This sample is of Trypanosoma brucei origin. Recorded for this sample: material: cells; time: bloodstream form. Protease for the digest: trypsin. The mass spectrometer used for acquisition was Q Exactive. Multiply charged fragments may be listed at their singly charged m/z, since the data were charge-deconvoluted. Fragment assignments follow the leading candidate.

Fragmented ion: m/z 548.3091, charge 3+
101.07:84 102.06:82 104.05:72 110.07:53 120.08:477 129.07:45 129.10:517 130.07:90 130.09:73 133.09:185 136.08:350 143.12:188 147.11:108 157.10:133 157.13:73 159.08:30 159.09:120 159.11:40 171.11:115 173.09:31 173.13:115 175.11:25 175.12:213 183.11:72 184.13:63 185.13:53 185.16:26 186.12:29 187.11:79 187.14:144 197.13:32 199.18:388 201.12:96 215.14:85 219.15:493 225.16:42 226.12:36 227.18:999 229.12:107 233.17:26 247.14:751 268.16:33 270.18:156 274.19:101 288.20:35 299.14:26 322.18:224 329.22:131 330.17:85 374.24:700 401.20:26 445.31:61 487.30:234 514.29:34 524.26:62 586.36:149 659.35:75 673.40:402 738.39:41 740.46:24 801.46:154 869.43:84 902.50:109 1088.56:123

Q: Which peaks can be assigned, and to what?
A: [(175.12, "y1 +R"), (274.19, "y2 +V"), (487.30, "y4 +NV"), (586.36, "y5 +V"), (673.40, "y6 +S"), (801.46, "y7 +Q"), (902.50, "y8 +T"), (1088.56, "y10 +DA"), (157.10, "b2 +GV"), (270.18, "b3 +L"), (129.10, "a2"), (330.17, "int TLD"), (401.20, "int ATLD"), (101.07, "immonium Q")]

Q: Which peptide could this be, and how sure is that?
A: GVLATLDATQSVNVVR (very strong, 99%)

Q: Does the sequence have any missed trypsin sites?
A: The peptide contains none.

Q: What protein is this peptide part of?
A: Adenylate kinase, putative (Tb10.70.5150, Q38BZ2), residues 186 to 201.

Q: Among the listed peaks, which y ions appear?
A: y1, y2, y4, y5, y6, y7, y8 and y10.

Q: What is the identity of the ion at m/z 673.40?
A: The peak at m/z 673.40 belongs to y6, i.e. the last 6 residues (SVNVVR), charge 1+.